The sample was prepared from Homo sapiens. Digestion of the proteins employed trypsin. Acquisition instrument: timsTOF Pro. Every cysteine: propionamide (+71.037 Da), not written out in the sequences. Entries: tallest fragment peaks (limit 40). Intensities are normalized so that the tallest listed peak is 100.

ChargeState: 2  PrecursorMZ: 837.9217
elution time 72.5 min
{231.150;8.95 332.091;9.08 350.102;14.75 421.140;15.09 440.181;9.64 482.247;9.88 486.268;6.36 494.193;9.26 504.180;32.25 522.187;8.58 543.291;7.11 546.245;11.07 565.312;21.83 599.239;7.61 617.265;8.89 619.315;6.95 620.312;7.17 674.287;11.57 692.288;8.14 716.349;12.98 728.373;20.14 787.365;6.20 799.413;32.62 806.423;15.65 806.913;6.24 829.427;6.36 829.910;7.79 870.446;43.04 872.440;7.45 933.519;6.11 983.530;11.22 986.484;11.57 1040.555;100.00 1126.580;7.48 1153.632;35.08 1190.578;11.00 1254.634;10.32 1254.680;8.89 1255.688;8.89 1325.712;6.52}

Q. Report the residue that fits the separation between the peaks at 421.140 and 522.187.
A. The interval measures 101.047 and matches threonine (T), residue mass 101.048.

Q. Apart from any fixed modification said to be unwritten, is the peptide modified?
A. Yes, it carries oxidation on M3.

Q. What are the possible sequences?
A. DSM(ox)ATLGLAAYGYGIR (prob. 0.99)

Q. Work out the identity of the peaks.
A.
- y5, 565.312
- y6, 728.373
- y7, 799.413
- y8, 870.446
- y9, 983.530
- y10, 1040.555
- y11, 1153.632
- y12, 1254.680
- y13, 1325.712
- b3, 350.102
- b4, 421.140
- b5, 522.187
- b7, 692.288
- b3-H2O, 332.091
- b5-H2O, 504.180
- b6-H2O, 617.265
- b7-H2O, 674.287
- b8-H2O, 787.365
- a5, 494.193
- y12 iso1, 1255.688

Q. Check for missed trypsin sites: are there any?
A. Zero missed sites.

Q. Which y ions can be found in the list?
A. y5, y6, y7, y8, y9, y10, y11, y12 and y13.

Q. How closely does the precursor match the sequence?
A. The calculated m/z equals 837.9114; accordingly, the error equals +12.3 ppm.

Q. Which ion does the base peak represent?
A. mz=1040.555; ion=y10; description=the last 10 residues (GLAAYGYGIR), charge 1+